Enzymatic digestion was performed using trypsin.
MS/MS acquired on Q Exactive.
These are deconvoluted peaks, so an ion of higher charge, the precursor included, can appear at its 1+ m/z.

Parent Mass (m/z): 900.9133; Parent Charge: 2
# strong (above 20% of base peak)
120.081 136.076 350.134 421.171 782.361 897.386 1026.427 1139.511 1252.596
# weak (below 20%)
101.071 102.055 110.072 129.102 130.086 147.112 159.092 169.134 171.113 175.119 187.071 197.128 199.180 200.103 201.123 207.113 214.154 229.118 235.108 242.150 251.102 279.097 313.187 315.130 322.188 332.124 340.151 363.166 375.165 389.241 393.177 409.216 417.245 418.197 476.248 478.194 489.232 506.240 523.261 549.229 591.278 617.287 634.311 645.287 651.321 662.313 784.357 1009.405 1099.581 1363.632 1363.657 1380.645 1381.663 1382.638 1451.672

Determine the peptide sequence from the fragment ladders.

With a charge of 2+, the precursor at m/z 900.9133 amounts to 1799.812 Da as a neutral molecule.

Starting from water plus a proton (19.018), the y series reads from the C-terminus:
y1 175.119: +156.101 = R
y2 322.188: +147.069 = F
y3 409.216: +87.028 = S
y4 523.261: +114.045 = N
y5 651.321: +128.060 = Q
y6 782.361: +131.040 = M
y7 897.386: +115.025 = D
y8 1026.427: +129.041 = E
y9 1139.511: +113.084 = L/I
y10 1252.596: +113.085 = L/I
y11 1380.645: +128.049 = Q
From: last y ion; to: whole peptide (MH+); difference: 420.17 = unidentified residues

b ions, from the N-terminus, starting at a proton (1.007):
b(n) 187.071: +186.064 = a mass that would fit W, or A + D, or E + G
b(n) 350.134: +163.063 = Y
b(n) 421.171: +71.037 = A
b(n) 549.229: +128.058 = Q
b(n) 662.313: +113.084 = L/I

Result: [186.064]YAQLLEDMQNSFR, incomplete where a mass is shown. Leu and Ile weigh the same, so both are written L.

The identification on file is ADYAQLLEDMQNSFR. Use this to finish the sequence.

AD accounts for the 186.064 gap (calc. 186.064).
Its calculated mass is 1799.815 Da, and the precursor gives 1799.812.

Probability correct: 99%
Peak labels:
- 175.12: y1+ +R
- 322.19: y2+ +F
- 409.22: y3+ +S
- 523.26: y4+ +N
- 651.32: y5+ +Q
- 782.36: y6+ +M
- 897.39: y7+ +D
- 1026.43: y8+ +E
- 1139.51: y9+ +L
- 1252.60: y10+ +L
- 1380.65: y11+ +Q
- 187.07: b2+ +AD
- 350.13: b3+ +Y
- 421.17: b4+ +A
- 549.23: b5+ +Q
- 662.31: b6+ +L
- 506.24: y4-NH3+
- 1009.41: y8-NH3+
- 1363.63: y11-NH3+
- 332.12: b3-H2O+
- 645.29: b6-NH3+
- 393.18: a4+
- 200.10: AQ internal
- 207.11: YA-CO internal
- 214.15: QL-CO internal
- 235.11: YA internal
- 242.15: QL internal
- 251.10: DY-CO internal
- 279.10: DY internal
- 313.19: AQL internal
- 363.17: YAQ internal
- 476.25: YAQL internal
- 478.19: DYAQ internal
- 101.07: Q immonium
- 102.06: E immonium
- 120.08: F immonium
- 136.08: Y immonium